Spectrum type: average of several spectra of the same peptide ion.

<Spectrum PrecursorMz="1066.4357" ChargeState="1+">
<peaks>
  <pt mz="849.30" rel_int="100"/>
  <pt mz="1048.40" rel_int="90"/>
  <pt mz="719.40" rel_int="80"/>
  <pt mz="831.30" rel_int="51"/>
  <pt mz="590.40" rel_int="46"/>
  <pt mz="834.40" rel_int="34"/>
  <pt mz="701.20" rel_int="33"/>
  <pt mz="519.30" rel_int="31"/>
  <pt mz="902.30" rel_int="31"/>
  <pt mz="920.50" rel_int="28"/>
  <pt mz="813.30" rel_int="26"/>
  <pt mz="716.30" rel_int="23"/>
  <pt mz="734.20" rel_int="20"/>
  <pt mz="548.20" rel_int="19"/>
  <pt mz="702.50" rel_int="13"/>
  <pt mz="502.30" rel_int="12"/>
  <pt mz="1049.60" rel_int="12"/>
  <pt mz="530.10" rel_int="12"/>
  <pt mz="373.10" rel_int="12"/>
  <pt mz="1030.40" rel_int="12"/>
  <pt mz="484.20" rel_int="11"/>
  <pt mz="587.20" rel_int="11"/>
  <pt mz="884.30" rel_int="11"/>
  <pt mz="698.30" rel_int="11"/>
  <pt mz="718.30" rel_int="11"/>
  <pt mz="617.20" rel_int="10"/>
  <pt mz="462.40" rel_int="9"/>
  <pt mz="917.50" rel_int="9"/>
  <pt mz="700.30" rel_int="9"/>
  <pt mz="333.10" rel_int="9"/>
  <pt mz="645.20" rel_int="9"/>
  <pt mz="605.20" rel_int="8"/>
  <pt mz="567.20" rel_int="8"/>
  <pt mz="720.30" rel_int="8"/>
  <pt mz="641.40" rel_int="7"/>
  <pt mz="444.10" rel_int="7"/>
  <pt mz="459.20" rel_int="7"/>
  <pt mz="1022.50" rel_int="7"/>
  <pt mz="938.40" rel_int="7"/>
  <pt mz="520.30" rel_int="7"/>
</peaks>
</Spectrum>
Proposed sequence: MTDEAGEDAK
Chance of being right: 99%
Modified residues: none; Formula: C41H67N11O20S; Calculated mass: 1065.4285 Da; Bond coverage: 8 of 9; From protein: Inorganic pyrophosphatase (ppa, P0A7A9); Residues: 96-105; Taxon: Escherichia coli; Residues the ladder does not order: M1-T2
Assignments: b_4-H2O 459.20, y_5-NH3 502.30, y_5 519.30, y_5 iso1 520.30, b_5 548.20, b_6-H2O 587.20, y_6 590.40, b_6 605.20, b_7-H2O 716.30, y_7 719.40, y_7 iso1 720.30, b_7 734.20, b_8-H2O 831.30, y_8 834.40, b_8 849.30, b_9-H2O 902.30, y_9-H2O 917.50, b_9 920.50, parent-H2O 1048.40

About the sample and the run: Source organism: Escherichia coli. Fragmentation method: CID. Fragment tolerance: 0.5 m/z.